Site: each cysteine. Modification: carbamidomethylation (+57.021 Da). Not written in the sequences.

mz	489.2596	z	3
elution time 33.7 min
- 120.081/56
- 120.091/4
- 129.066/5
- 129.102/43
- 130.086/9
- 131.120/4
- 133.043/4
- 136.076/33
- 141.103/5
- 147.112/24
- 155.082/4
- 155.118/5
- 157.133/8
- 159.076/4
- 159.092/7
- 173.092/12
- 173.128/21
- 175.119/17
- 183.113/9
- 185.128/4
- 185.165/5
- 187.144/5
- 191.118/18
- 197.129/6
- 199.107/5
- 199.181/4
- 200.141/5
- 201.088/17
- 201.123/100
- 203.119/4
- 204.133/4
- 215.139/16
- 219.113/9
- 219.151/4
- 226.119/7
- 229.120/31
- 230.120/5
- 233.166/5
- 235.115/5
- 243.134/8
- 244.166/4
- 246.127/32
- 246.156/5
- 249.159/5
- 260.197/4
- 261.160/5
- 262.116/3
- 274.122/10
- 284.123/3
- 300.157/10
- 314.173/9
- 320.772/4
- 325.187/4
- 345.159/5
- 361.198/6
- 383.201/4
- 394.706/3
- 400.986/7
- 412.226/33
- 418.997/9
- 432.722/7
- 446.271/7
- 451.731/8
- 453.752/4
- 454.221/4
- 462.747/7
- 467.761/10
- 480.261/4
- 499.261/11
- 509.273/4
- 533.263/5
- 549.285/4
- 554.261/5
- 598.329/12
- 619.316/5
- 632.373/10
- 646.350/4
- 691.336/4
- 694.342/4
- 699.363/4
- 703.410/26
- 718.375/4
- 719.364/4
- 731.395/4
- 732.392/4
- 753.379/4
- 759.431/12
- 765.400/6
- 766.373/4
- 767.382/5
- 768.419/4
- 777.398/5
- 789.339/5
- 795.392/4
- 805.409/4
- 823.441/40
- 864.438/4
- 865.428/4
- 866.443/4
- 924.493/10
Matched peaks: 201.123 [a_2], 129.102 [y_1-H2O], 823.441 [y_8], 412.226 [y_4], 229.120 [b_2], 147.112 [y_1], 598.329 [y_6], 499.261 [y_5], 300.157 [b_3], 924.493 [y_9], 314.173 [internal LAE], 130.086 [y_1-NH3], 462.747 [y_9(2+)], 204.133 [y_2], 325.187 [internal PQV]
Putative peptide: DLAEITPQVSHAGK - 0.99
Share of listed intensity explained: 35%
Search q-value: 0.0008
Order not shown by the fragments: D1-L2, E4-I5, P7-Q8, H11-A12

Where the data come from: Sample conditions: organism: Turritopsis sp; material: cyst; treatment: mechanical injury. Protein digestion was performed with trypsin. Spectra were recorded on LTQ Orbitrap using HCD fragmentation.